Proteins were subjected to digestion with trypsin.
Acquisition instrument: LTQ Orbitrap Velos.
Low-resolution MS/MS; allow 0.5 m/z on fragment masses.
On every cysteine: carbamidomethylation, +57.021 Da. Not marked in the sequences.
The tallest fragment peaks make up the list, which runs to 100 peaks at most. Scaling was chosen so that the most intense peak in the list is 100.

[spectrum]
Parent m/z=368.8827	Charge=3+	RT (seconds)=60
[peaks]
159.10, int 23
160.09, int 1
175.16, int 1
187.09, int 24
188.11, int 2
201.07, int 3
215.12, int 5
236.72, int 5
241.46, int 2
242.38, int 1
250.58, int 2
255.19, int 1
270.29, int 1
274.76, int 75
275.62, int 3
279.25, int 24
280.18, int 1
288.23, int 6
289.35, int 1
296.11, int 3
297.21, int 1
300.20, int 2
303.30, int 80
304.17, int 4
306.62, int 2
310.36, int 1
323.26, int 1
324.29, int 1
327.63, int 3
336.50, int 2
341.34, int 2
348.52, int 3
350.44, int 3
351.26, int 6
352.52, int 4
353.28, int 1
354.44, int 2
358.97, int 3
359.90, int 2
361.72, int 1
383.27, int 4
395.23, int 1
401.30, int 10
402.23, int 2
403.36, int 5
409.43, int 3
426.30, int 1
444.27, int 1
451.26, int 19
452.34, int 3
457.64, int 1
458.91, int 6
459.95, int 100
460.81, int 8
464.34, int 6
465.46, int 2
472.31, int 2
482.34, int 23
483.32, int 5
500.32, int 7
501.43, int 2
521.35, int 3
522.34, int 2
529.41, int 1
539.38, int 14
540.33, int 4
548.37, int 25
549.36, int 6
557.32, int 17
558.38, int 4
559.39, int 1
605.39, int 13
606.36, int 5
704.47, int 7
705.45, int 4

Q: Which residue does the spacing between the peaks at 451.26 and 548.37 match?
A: They sit 97.11 apart, and that matches proline (P) (residue mass 97.05).

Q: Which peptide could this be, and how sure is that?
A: SVITVGPYLR [0.99]

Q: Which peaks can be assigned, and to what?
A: a2 159.10, b2 187.09, y4²⁺ 274.76, b6²⁺ 279.25, y2 288.23, y5²⁺ 303.30, b4-H2O 383.27, b4 401.30, b4 13C 402.23, y7²⁺ 403.36, y3 451.26, y3 13C 452.34, y8²⁺ 459.95, b5-H2O 482.34, b5-H2O 13C 483.32, b5 500.32, b5 13C 501.43, b6-H2O 539.38, b6-H2O 13C 540.33, y4 548.37, y4 13C 549.36, b6 557.32, b6 13C 558.38, y5 605.39, y5 13C 606.36, y6 704.47, y6 13C 705.45

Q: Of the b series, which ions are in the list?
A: b2, b4, b5 and b6.

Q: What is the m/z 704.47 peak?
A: m/z 704.47 is y6: the last 6 residues (VGPYLR), charge 1+.

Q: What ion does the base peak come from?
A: Peak at m/z 459.95, assigned y8²⁺: the last 8 residues (ITVGPYLR), charge 2+.